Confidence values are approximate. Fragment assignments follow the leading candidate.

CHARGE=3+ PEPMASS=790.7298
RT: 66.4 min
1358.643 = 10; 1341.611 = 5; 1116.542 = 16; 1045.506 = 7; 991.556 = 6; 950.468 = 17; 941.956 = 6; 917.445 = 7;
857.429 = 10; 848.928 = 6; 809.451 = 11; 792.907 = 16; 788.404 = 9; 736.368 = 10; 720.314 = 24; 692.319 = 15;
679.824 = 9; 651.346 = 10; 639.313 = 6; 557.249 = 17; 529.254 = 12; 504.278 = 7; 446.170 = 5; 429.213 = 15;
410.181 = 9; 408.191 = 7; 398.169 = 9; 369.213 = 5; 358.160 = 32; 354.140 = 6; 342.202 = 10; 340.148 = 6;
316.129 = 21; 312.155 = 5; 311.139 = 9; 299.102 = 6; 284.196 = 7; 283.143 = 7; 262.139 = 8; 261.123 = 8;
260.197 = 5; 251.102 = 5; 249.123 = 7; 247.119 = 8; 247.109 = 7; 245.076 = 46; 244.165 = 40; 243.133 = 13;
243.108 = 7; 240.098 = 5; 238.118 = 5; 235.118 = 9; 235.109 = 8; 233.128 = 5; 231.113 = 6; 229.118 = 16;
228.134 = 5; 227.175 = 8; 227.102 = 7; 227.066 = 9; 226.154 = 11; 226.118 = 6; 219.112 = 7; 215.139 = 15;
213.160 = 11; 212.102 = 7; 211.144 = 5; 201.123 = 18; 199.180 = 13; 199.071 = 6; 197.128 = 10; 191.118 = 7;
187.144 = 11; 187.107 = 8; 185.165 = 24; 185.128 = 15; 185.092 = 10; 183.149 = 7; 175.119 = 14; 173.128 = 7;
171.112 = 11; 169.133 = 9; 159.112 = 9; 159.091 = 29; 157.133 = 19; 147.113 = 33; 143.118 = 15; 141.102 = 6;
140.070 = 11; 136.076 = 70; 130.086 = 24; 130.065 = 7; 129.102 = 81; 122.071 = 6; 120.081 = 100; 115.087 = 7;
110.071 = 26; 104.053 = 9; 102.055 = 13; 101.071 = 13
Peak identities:
m/z 101.071: imm(Q)
m/z 102.055: a1
m/z 110.071: imm(H)
m/z 120.081: imm(F)
m/z 129.102: y1-H2O
m/z 130.086: y1-NH3
m/z 147.113: y1
m/z 159.091: imm(W)
m/z 227.066: b2-H2O
m/z 245.076: b2
m/z 262.139: y2
m/z 340.148: b3-H2O
m/z 342.202: int DLI
m/z 358.160: b3
m/z 429.213: int IWE
m/z 504.278: y4
m/z 639.313: b5-H2O
m/z 651.346: y5
m/z 679.824: y11++
m/z 736.368: y12++
m/z 788.404: y6
m/z 792.907: y13++
m/z 857.429: y14++
m/z 917.445: y7
m/z 941.956: y15-NH3++
m/z 950.468: y15++
m/z 1045.506: y8
m/z 1116.542: y9
m/z 1341.611: y11-NH3
m/z 1358.643: y11
Candidate: EDLIWELLNQAQEHFGK(+57.02)DK (fair, 75%)
Observed mass: 2369.168 Da

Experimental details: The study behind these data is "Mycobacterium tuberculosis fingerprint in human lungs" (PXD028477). Organisms in this study: Homo sapiens and Mycobacterium tuberculosis H37Rv. Proof-of-concept study testing whether pulmonary tuberculosis can be diagnosed from exhaled breath condensate (EBC) by detecting Mycobacterium tuberculosis lipids, lipoarabinomannan and proteins. Label-free proteomics compared individual EBCs from smear-positive adult TB patients and culture- or smear-positive children with healthy adults, healthy children and adults with bacterial pneumonia, and followed some children during anti-TB treatment. Experimental condition: material: exhaled breath condensate; extract: total protein, trypsin digest. The digestion used trypsin. MS/MS acquired on Q Exactive HF-X.